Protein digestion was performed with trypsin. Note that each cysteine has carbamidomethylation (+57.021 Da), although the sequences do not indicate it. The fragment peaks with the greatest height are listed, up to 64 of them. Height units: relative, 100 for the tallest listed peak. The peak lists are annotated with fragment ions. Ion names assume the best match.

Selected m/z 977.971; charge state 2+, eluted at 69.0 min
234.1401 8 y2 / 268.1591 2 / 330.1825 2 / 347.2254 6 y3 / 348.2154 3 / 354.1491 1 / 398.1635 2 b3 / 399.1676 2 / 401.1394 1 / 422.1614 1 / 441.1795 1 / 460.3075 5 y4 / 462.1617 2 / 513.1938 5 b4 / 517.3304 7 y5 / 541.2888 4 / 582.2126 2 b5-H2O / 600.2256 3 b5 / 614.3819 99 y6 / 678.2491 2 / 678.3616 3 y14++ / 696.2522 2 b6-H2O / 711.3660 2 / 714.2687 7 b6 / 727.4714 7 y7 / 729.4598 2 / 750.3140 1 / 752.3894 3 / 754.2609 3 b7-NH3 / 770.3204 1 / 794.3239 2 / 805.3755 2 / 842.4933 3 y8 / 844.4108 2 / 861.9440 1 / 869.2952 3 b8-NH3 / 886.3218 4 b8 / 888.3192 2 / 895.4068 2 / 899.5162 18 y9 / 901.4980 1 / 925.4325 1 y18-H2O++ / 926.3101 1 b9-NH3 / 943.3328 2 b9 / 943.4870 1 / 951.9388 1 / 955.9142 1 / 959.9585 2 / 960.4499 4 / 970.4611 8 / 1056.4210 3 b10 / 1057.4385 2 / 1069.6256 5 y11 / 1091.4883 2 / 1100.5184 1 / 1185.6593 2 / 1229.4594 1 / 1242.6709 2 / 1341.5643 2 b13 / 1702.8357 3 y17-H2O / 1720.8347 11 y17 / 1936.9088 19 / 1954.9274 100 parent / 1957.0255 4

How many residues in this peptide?
Residues: 19.

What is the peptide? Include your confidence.
SFYDSNGDGIGDIPGIISK (0.99)

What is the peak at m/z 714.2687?
Ion: b6. m/z: 714.2687. Corresponds to the first 6 residues (SFYDSN), charge 1+.

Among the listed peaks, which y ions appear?
y2, y3, y4, y5, y6, y7, y8, y9, y11, y14 and y17.

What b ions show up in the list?
b3, b4, b5, b6, b8, b9, b10 and b13.